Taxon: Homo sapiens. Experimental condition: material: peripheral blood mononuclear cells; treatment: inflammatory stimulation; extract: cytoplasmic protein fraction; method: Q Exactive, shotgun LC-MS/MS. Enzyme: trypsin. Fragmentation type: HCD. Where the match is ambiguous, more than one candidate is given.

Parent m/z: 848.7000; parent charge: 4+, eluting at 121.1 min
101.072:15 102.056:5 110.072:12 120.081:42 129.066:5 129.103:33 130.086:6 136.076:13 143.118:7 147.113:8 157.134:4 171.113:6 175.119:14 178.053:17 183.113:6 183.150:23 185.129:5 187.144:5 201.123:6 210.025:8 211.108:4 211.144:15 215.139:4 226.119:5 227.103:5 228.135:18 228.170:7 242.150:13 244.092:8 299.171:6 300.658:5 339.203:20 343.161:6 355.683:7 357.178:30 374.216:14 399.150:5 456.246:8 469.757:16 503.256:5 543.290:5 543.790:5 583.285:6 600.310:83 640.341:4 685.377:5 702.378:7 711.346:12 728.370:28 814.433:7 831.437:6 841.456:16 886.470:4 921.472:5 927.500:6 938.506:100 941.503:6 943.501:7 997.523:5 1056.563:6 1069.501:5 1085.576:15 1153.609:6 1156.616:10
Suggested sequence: INEVKTEISVESKHQTLQ[Deamidated]GLAFPLQPEAQR - about even, 40%; INEVKTEISVESKHQ[Deamidated]TLQGLAFPLQPEAQR - less likely, 35%; INEVKTEISVESKHQTLQGLAFPLQPEAQR via the M+1 peak - less likely, 20%
Protein match: Twinfilin-2 (TWF2, Q6IBS0) | Residues: 159-188 | Taxon: Homo sapiens | Observed mass: 3390.771 Da
Ion assignments for the first candidate: 101.07: imm Q | 102.06: imm E | 110.07: imm H | 120.08: imm F | 143.12: GL-CO internal | 157.13: LA-CO internal | 171.11: GL internal | 175.12: y1 | 183.11: IS-H2O internal | 183.15: PL-CO internal | 185.13: LA internal | 187.14: TL-CO internal | 201.12: IS internal | 211.11: b2-NH3 | 211.14: PL internal | 215.14: TL internal | 226.12: QP internal | 227.10: PE internal | 228.14: b2 | 228.17: VK internal | 242.15: LQ internal | 244.09: NE internal | 300.66: y5 2+ | 339.20: PLQ internal | 343.16: NEV internal | 355.68: y6-H2O 2+ | 357.18: b3 | 374.22: y3 | 456.25: b4 | 469.76: y8 2+ | 503.26: y4 | 543.29: y9 2+ | 543.79: y9 2+ isotope | 583.29: y5-NH3 | 600.31: y5 | 711.35: y6-NH3 | 728.37: y6 | 814.43: b7 | 841.46: y7 | 921.47: y8-NH3 | 938.51: y8 | 997.52: b9-NH3 | 1085.58: y9 | 1156.62: y10